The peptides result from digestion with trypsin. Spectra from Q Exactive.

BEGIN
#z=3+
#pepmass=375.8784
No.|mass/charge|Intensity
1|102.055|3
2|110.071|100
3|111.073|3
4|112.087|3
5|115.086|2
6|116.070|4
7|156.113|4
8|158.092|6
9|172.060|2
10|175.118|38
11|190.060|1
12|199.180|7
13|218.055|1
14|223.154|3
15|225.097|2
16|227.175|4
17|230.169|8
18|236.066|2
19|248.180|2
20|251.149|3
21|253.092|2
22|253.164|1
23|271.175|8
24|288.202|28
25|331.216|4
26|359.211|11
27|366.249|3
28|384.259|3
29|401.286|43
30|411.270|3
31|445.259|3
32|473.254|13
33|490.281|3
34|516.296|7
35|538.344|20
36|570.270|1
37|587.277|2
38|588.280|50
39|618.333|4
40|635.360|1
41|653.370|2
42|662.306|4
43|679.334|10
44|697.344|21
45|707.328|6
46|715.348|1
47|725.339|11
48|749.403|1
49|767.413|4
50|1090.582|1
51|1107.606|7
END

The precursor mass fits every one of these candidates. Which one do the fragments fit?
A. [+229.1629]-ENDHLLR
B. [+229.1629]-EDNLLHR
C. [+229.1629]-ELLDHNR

A, namely [+229.1629]-ENDHLLR.

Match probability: 99%
Labelled peaks:
y1+ 175.118
y2+ 288.202
y3+ 401.286
y4+ 538.344
y5+ 653.370
y6+ 767.413
b1+ 359.211
b2+ 473.254
b3+ 588.280
b4+ 725.339
y1-NH3+ 158.092
y2-NH3+ 271.175
y3-NH3+ 384.259
y5-H2O+ 635.360
y6-H2O+ 749.403
b3-H2O+ 570.270
b4-H2O+ 707.328
a1+ 331.216
a2+ 445.259
a4+ 697.344
internal-LL-CO 199.180
internal-HL-CO 223.154
internal-DH-CO 225.097
internal-LL 227.175
internal-HL 251.149
internal-DH 253.092
immonium E 102.055
immonium H 110.071
immonium R-NH3 112.087
whole tag 230.169
immonium H isotope 111.073